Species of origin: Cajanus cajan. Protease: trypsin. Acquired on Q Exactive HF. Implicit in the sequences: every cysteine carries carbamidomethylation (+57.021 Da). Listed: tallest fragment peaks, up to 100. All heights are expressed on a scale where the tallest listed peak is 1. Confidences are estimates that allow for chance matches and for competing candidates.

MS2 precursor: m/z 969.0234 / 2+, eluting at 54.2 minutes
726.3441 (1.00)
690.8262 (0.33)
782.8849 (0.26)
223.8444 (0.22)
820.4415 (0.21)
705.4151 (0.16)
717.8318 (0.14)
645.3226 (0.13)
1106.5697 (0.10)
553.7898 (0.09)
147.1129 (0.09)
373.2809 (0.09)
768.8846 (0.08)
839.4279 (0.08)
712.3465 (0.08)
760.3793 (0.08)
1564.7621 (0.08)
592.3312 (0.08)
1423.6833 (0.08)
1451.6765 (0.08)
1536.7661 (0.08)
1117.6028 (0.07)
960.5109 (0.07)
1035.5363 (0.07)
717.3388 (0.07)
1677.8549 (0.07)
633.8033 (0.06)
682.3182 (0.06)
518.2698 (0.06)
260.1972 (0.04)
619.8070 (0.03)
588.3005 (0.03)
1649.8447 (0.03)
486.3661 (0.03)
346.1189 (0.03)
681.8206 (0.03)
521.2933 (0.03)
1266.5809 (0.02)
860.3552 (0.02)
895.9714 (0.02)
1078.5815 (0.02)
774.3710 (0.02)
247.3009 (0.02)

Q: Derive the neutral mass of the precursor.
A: 1936.032 Da, calculated as (m/z − 1.00728) × 2.

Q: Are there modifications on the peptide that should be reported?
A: No.

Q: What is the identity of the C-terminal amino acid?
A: It is lysine (K).

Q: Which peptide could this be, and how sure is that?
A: RVQHAIDTNACNALLLK (confidence 0.99)

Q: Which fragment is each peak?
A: b(13)(2+) (726.3441), b(12)(2+) (690.8262), b(14)(2+) (782.8849), b(7) (820.4415), b(6) (705.4151), b(13)-NH3(2+) (717.8318), b(10) (1106.5697), b(10)(2+) (553.7898), y(1) (147.1129), y(3) (373.2809), b(15)(2+) (839.4279), b(14) (1564.7621), b(5) (592.3312), a(13) (1423.6833), b(13) (1451.6765), a(14) (1536.7661), y(10) (1117.6028), prec-NH3(2+) (960.5109), b(9) (1035.5363), b(13)-H2O(2+) (717.3388), b(15) (1677.8549), b(11)(2+) (633.8033), b(12)-NH3(2+) (682.3182), b(9)(2+) (518.2698), y(2) (260.1972), a(15) (1649.8447), y(4) (486.3661), internal-NAC (346.1189), b(12)-H2O(2+) (681.8206), b(4) (521.2933), b(16)(2+) (895.9714), a(10) (1078.5815), b(14)-NH3(2+) (774.3710)

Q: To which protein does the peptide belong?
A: phosphopyruvate hydratase (KK1_010181, A0A151TV65), residues 345 to 361.